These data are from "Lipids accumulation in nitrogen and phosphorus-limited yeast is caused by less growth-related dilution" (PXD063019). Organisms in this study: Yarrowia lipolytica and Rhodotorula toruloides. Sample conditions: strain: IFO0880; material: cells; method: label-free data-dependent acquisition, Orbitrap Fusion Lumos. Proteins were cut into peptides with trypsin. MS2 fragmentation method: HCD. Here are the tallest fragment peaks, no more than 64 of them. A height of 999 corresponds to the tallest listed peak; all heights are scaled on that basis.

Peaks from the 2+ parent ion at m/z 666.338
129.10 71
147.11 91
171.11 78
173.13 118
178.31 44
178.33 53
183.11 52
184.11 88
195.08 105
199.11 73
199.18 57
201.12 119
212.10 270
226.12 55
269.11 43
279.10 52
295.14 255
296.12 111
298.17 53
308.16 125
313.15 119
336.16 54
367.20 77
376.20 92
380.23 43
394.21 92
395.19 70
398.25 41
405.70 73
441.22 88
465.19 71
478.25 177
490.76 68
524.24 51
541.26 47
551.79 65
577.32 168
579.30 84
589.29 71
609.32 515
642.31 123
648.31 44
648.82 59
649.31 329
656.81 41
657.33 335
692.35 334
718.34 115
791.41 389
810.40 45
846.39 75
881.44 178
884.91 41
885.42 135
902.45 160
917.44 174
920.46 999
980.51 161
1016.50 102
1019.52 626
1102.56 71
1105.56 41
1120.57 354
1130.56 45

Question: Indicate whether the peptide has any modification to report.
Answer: None to report.

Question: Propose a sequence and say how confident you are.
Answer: NPTVEVDVTTEK (secure)

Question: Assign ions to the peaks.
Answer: 920.46 y8, 1019.52 y9, 609.32 y11++, 791.41 y7, 1120.57 y10, 657.33 p-H2O++, 692.35 y6, 212.10 b2, 295.14 b3-H2O, 478.25 y4, 577.32 y5, 902.45 y8-H2O, 313.15 b3, 201.12 internal-TV, 173.13 internal-TV-CO, 296.12 b3-NH3, 195.08 b2-NH3, 394.21 b4-H2O, 147.11 y1, 184.11 a2, 171.11 internal-PT-CO, 199.11 internal-PT, 129.10 y1-H2O, 1102.56 y10-H2O, 395.19 b4-NH3, 298.17 internal-PTV, 183.11 internal-TV-H2O, 524.24 b5-NH3, 541.26 b5

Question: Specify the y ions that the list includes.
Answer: y1, y4, y5, y6, y7, y8, y9, y10 and y11.

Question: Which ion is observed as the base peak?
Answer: The peak at m/z 920.46 is y8: the last 8 residues (EVDVTTEK), charge 1+.

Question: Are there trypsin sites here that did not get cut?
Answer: None present.